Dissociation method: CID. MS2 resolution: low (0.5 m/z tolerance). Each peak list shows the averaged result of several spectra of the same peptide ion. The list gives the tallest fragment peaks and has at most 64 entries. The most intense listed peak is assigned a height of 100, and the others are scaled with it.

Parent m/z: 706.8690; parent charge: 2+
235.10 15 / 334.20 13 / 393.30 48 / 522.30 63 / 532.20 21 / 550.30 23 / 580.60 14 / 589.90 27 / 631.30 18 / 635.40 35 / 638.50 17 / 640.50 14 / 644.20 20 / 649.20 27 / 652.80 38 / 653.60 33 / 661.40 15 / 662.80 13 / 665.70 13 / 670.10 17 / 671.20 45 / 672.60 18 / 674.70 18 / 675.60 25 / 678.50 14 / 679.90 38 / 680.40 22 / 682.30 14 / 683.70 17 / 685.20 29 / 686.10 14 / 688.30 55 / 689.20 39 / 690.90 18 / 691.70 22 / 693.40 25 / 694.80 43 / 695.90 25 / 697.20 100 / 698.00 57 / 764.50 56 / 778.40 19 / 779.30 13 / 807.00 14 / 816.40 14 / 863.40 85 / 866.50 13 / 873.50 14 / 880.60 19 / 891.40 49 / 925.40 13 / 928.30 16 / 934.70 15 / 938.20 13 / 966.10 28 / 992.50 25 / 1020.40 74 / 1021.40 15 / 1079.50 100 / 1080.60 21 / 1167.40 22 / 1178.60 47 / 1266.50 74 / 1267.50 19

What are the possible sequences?
AYVSEVELEFVK (0.99)

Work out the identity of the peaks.
| m/z | ion |
|---|---|
| 1079.50 | y9 |
| 863.40 | y7 |
| 1266.50 | b11 |
| 1020.40 | b9 |
| 522.30 | y4 |
| 764.50 | y6 |
| 891.40 | b8 |
| 393.30 | y3 |
| 1178.60 | y10 |
| 671.20 | y11 2+ |
| 635.40 | y5 |
| 589.90 | y10 2+ |
| 649.20 | b6 |
| 992.50 | y8 |
| 550.30 | b5 |
| 1167.40 | b10 |
| 1080.60 | y9 isotope |
| 532.20 | b5-H2O |
| 778.40 | b7 |
| 1267.50 | b11 isotope |
| 631.30 | b6-H2O |
| 1021.40 | b9 isotope |
| 235.10 | b2 |
| 334.20 | b3 |